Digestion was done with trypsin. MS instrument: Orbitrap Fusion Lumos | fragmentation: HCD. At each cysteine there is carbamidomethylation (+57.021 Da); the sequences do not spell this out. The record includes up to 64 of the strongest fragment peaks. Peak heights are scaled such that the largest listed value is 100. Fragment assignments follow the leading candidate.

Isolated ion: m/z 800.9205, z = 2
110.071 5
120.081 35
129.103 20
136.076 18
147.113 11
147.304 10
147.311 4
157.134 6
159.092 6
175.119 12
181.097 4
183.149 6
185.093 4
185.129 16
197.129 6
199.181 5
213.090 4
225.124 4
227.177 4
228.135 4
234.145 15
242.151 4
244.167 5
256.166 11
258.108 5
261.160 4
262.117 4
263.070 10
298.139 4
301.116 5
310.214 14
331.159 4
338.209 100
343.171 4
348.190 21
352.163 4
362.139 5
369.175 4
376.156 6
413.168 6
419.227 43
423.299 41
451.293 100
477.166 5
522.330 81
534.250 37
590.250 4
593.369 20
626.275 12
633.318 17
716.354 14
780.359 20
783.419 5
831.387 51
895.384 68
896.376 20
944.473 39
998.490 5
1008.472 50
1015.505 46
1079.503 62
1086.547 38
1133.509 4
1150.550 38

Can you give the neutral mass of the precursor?
First m/z − 1.00728, then × 2: 1599.826 Da.

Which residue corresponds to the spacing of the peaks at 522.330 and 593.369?
They sit 71.039 apart, and that matches alanine (A) (residue mass 71.037).

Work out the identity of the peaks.
| m/z | ion |
|---|---|
| 147.113 | y1+ +K |
| 234.145 | y2+ +S |
| 348.190 | y3+ +N |
| 419.227 | y4+ +A |
| 534.250 | y5+ +D |
| 633.318 | y6+ +V |
| 780.359 | y7+ +M(+15.99) |
| 895.384 | y8+ +D |
| 1008.472 | y9+ +I |
| 1079.503 | y10+ +A |
| 1150.550 | y11+ +A |
| 225.124 | b2+ +(-17.03)-QL |
| 338.209 | b3+ +L |
| 451.293 | b4+ +L |
| 522.330 | b5+ +A |
| 593.369 | b6+ +A |
| 129.103 | y1-H2O+ |
| 331.159 | y3-NH3+ |
| 831.387 | y8-CH4SO+ |
| 944.473 | y9-CH4SO+ |
| 1015.505 | y10-CH4SO+ |
| 1086.547 | y11-CH4SO+ |
| 1133.509 | y11-NH3+ |
| 197.129 | a2+ |
| 310.214 | a3+ |
| 423.299 | a4+ |
| 157.134 | internal LA-CO |
| 185.129 | internal LA |
| 199.181 | internal LL-CO |
| 227.177 | internal LL |
| 256.166 | internal LAA |
| 263.070 | internal DM(+15.99) |
| 301.116 | internal DAN |
| 362.139 | internal DM(+15.99)V |
| 376.156 | internal IDM(+15.99) |
| 477.166 | internal DM(+15.99)VD |

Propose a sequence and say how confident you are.
1. (-17.03)-QLLLAAIDM(+15.99)VDANSK (prob. 0.99)

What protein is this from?
25S rRNA (cytosine-C(5))-methyltransferase NOP2A (NOP2A, Q9FG73), residues 470 to 484 (not unique: other genes encoding it, 2).

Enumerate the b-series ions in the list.
b2, b3, b4, b5 and b6.

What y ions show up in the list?
y1, y2, y3, y4, y5, y6, y7, y8, y9, y10 and y11.

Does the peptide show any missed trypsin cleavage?
The peptide contains none.